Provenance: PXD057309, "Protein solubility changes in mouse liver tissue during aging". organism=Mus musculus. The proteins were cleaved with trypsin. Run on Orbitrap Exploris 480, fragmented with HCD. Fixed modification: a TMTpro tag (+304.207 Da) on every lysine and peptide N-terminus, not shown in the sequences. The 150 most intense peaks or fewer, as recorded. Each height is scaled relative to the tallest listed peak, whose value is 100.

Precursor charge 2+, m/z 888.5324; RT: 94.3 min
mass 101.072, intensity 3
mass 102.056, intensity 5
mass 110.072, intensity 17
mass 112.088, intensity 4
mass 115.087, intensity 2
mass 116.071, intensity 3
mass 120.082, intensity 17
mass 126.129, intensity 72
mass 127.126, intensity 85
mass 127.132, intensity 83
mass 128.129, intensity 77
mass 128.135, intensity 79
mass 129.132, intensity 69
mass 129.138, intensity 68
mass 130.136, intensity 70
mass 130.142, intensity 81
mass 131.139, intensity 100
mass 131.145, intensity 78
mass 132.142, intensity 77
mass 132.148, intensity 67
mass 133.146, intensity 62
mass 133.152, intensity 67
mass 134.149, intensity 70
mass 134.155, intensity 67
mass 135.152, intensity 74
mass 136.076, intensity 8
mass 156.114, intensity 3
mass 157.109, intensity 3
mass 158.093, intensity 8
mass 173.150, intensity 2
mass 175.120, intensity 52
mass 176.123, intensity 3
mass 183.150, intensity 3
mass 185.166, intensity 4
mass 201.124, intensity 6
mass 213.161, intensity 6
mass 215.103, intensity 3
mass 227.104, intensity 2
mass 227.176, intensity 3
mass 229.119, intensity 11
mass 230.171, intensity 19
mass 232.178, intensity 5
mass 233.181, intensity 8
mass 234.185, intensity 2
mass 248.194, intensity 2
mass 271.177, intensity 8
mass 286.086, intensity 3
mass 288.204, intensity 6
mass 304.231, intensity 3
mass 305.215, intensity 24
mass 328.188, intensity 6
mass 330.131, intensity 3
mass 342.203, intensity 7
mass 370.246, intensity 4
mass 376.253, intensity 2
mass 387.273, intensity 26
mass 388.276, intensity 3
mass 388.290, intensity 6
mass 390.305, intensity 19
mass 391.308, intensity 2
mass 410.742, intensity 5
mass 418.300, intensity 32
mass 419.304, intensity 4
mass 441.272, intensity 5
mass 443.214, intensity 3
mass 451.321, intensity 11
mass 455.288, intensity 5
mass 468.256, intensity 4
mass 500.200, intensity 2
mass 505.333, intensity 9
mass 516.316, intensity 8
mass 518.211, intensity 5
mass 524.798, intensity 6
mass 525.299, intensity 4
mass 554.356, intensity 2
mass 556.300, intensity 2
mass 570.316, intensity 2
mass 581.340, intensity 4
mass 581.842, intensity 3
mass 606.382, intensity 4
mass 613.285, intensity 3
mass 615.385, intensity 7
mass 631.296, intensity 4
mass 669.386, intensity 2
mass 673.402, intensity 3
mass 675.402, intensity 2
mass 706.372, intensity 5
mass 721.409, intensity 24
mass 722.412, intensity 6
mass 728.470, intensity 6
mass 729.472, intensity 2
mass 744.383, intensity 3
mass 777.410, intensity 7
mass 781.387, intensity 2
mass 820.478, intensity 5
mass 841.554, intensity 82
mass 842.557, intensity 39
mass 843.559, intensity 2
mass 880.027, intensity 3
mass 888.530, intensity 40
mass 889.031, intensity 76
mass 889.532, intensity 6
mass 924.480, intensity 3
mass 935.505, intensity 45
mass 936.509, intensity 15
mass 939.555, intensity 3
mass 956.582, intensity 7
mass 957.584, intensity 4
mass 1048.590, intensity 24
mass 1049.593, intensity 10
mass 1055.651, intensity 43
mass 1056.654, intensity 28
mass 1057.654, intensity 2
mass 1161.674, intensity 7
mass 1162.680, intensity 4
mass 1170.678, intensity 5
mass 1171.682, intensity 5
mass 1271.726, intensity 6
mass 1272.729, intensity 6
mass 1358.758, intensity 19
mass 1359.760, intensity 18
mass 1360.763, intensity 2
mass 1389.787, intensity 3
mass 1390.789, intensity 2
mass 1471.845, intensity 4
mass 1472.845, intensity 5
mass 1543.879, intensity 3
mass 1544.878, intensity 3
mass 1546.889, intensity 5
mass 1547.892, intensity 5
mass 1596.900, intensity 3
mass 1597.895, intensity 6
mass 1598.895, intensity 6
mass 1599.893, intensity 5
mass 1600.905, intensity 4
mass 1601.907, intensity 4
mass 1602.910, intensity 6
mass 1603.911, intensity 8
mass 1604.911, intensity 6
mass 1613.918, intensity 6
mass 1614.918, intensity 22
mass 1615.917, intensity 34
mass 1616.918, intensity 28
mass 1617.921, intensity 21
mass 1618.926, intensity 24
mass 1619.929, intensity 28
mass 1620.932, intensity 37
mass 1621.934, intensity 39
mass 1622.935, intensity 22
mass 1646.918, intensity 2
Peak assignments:
mz,ion
175.12,y1 +R
288.20,y2 +L
387.27,y3 +V
516.32,y4 +E
615.39,y5 +V
728.47,y6 +I
841.55,y7 +L
956.58,y8 +D
1055.65,y9 +V
1170.68,y10 +D
1271.73,y11 +T
1358.76,y12 +S
418.30,b1 +L
505.33,b2 +S
606.38,b3 +T
721.41,b4 +D
820.48,b5 +V
935.51,b6 +D
1048.59,b7 +L
1161.67,b8 +I
1389.79,b10 +VE
157.11,y1-H2O
158.09,y1-NH3
271.18,y2-NH3
370.25,y3-NH3
939.56,y8-NH3
390.31,a1
888.53,precursor++
185.17,internal IV-CO
201.12,internal DL-CO
213.16,internal IV
215.10,internal DV
227.18,internal LI
229.12,internal DL
328.19,internal VDL
330.13,internal DVD
342.20,internal DLI
441.27,internal VDLI
443.21,internal DVDL
455.29,internal LIVE
102.06,imm(E)
112.09,imm(R-NH3)
305.22,cleaved tag
126.13,tag reporter
127.13,tag reporter
127.13,tag reporter
128.13,tag reporter
128.14,tag reporter
129.13,tag reporter
129.14,tag reporter
130.14,tag reporter
130.14,tag reporter
131.14,tag reporter
131.15,tag reporter
132.14,tag reporter
132.15,tag reporter
133.15,tag reporter
133.15,tag reporter
134.15,tag reporter
134.16,tag reporter
135.15,tag reporter
176.12,y1 isotope
388.28,y3 isotope
391.31,a1 isotope
419.30,b1 isotope
722.41,b4 isotope
729.47,y6 isotope
842.56,y7 isotope
843.56,y7 2nd isotope
889.03,precursor++ isotope
889.53,precursor++ 2nd isotope
936.51,b6 isotope
957.58,y8 isotope
1049.59,b7 isotope
1056.65,y9 isotope
1057.65,y9 2nd isotope
1162.68,b8 isotope
1171.68,y10 isotope
1272.73,y11 isotope
1359.76,y12 isotope
1360.76,y12 2nd isotope
1390.79,b10 isotope
Proposed sequence: LSTDVDLIVEVLR [near certain, 99%]
PTMs: only the fixed ones
Precursor error: +7.7 ppm
Matched intensity: 80%
From protein: La-related protein 4B (Larp4b, Q6A0A2)
Location: 205-217